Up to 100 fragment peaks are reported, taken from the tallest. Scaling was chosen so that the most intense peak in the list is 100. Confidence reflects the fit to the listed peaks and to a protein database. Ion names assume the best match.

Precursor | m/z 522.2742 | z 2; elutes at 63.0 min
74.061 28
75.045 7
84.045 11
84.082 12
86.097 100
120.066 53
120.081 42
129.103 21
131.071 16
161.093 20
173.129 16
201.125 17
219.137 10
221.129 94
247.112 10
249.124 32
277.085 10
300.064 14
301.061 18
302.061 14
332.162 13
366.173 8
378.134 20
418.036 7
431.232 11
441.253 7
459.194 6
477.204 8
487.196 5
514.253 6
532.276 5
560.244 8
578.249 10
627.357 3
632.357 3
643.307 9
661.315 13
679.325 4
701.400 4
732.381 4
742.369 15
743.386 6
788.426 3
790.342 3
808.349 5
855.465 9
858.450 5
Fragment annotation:
ion	m/z
y(3)+ +FFK	441.253
y(5)+ +SV	627.357
y(6)+ +D	742.369
y(7)+ +I	855.465
y(1)-H2O+	129.103
a(1)+	74.061
a(2)+	161.093
immonium K-NH3	84.082
immonium L/I	86.097
immonium F	120.081
Leading candidate: TSIDSVFFK, probability 95%
Mods: none
Molecular formula: C49H74N10O15
Calculated mass: 1042.5335 Da
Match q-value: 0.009
Protein match: Sox C-terminal domain-containing protein (PF3D7_1138000, Q8IHY4)
Protein's organism: Plasmodium falciparum
Residues whose order the peaks leave open: T1-S2, S5-V6, F7-K9

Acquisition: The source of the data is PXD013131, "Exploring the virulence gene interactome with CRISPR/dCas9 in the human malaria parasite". organism=Plasmodium falciparum 3D7. Sample conditions: strain: 3D7. Digestion of the proteins employed trypsin. Instrument: Q Exactive HF-X; fragmentation: HCD.